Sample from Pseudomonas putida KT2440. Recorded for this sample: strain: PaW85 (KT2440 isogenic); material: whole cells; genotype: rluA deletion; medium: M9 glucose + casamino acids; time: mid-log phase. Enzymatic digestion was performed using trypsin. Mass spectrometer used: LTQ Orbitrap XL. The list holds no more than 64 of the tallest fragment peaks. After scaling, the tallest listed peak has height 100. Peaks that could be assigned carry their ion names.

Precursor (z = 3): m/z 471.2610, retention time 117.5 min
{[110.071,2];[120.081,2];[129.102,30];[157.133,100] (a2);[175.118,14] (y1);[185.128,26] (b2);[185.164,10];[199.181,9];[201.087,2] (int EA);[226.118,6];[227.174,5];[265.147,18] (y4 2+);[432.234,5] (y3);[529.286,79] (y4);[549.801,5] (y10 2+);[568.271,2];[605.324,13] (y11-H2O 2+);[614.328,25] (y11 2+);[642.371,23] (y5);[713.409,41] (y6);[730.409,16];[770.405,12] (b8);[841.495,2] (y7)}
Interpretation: AIEAADKALPAWR [almost certain, 99%]
PTMs: none
Calculated monoisotopic mass: 1410.7619 Da
Error: -0.6 ppm
Matched intensity: 82%
Bonds covered: 8 of 12
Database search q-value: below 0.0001
Organism: Pseudomonas putida
Neutral mass: 1410.761 Da